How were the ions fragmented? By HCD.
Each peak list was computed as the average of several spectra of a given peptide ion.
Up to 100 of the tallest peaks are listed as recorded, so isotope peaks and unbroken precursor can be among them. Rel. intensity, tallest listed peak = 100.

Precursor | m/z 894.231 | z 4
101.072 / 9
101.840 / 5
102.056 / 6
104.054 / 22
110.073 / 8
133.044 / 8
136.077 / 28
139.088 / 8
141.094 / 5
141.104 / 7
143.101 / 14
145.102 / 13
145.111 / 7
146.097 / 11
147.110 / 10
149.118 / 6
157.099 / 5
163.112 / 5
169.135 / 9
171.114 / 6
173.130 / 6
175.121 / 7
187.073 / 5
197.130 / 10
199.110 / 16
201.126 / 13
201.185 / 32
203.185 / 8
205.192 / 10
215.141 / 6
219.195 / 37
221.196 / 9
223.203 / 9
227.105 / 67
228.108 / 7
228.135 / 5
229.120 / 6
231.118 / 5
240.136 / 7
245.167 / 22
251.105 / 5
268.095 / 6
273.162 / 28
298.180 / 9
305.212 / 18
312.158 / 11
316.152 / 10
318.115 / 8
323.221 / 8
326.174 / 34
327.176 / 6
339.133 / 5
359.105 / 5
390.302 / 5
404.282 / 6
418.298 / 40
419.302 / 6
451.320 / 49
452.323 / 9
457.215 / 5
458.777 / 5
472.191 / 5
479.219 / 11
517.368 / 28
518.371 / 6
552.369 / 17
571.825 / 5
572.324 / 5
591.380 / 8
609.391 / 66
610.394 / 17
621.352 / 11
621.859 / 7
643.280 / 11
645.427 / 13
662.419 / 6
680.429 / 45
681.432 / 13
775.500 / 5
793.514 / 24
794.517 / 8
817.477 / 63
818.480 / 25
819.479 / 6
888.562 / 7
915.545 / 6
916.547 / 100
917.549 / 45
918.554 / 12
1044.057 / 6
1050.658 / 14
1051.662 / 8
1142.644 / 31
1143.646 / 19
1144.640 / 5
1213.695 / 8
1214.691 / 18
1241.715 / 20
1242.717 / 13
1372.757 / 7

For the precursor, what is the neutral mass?
Neutral mass: 3572.895 Da; formula: (m/z − 1.00728) × 4.

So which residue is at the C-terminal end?
Lysine, i.e. K.

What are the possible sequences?
(+304.21)-IVQGDVPEVMADC(+57.02)TIYSLDIGSLLAGTK(+304.21) 0.99

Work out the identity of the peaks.
m/z 916.547: b6
m/z 227.105: internal PE
m/z 609.391: y3
m/z 817.477: b5
m/z 451.320: y1
m/z 680.429: y4
m/z 917.549: b6+i
m/z 418.298: b1
m/z 326.174: internal VPE
m/z 1142.644: b8
m/z 517.368: b2
m/z 136.077: Imm-Y
m/z 818.480: b5+i
m/z 793.514: y5
m/z 104.054: Imm-M
m/z 1241.715: b9
m/z 1143.646: b8+i
m/z 305.212: whole tag
m/z 552.369: y2
m/z 610.394: y3+i
m/z 199.110: internal PE-CO
m/z 1050.658: y8
m/z 1242.717: b9+i
m/z 201.126: internal SL
m/z 681.432: y4+i
m/z 645.427: b3
m/z 918.554: b6+2i
m/z 643.280: internal PEVMAD
m/z 312.158: internal DVP
m/z 479.219: internal YSLD
m/z 316.152: internal SLD
m/z 197.130: internal VP
m/z 169.135: internal VP-CO
m/z 452.323: y1+i
m/z 101.072: Imm-Q
m/z 1051.662: y8+i
m/z 591.380: y3-H2O
m/z 794.517: y5+i
m/z 318.115: internal MAD
m/z 133.044: Imm-C(cam)
m/z 228.108: internal PE+i
m/z 888.562: a6
m/z 1372.757: b10
m/z 327.176: internal VPE+i
m/z 102.056: Imm-E
m/z 229.120: internal EV
m/z 419.302: b1+i
m/z 173.130: internal SL-CO
m/z 171.114: internal IG
m/z 662.419: y4-H2O
m/z 215.141: internal TI
m/z 518.371: b2+i
m/z 819.479: b5+2i
m/z 228.135: internal VQ
m/z 457.215: internal PEVM
m/z 251.105: internal YS
m/z 1144.640: b8+2i
m/z 187.073: internal AD
m/z 231.118: internal VM
m/z 775.500: y5-H2O
m/z 390.302: a1

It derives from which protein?
ATP-dependent Clp protease ATP-binding subunit ClpA (clpA, P0ABH9), residues 231 to 258.